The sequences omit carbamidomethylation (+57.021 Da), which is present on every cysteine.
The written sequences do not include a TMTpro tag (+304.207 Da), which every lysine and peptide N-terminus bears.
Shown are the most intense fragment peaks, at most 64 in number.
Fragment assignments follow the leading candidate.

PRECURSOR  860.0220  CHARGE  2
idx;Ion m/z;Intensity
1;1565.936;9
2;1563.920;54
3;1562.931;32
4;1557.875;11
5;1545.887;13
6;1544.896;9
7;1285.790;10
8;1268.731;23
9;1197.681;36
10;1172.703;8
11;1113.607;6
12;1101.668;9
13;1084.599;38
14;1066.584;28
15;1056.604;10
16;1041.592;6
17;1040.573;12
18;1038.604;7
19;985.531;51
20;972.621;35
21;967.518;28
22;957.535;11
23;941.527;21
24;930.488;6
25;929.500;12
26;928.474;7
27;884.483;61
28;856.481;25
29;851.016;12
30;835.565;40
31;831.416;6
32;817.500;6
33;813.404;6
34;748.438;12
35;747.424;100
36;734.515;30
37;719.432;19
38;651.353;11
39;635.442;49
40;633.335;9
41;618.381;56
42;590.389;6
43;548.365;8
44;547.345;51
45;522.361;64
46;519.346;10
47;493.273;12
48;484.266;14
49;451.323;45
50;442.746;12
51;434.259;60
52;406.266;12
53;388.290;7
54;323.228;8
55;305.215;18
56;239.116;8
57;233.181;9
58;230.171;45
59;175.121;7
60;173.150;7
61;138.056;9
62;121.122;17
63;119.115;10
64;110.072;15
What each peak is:
* 110.07 = immonium H
* 239.12 = int HT
* 305.22 = tag ion
* 406.27 = a1
* 434.26 = b1
* 442.75 = b5 2+
* 451.32 = y1
* 484.27 = b6-H2O 2+
* 493.27 = b6 2+
* 519.35 = a2
* 522.36 = y2
* 547.35 = b2
* 590.39 = a3
* 618.38 = b3
* 635.44 = y3
* 719.43 = a4
* 734.52 = y4
* 747.42 = b4
* 835.57 = y5
* 851.02 = precursor-H2O 2+
* 884.48 = b5
* 957.54 = a6
* 967.52 = b6-H2O
* 972.62 = y6
* 985.53 = b6
* 1056.60 = a7
* 1066.58 = b7-H2O
* 1084.60 = b7
* 1101.67 = y7
* 1172.70 = y8
* 1197.68 = b8
* 1268.73 = b9
* 1285.79 = y9
Call: ELAEHTVIAK
Chance of being right: 0.99
Chemical formula: C65[13C]14H133N15[15N]4O22
Theoretical neutral mass: 1718.0224 Da
Precursor mass error: +4.1 ppm
Cleavages seen: 9 of 9
From protein: Threonine--tRNA ligase 2, cytoplasmic (Tars3, Q8BLY2)
Protein positions: 179-188
Taxon: Mus musculus
Residues the ladder does not order: none

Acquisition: Taxon: Mus musculus. Conditions of this sample: material: medial prefrontal cortex. The enzyme used for digestion was trypsin. The instrument used was Orbitrap Fusion Lumos.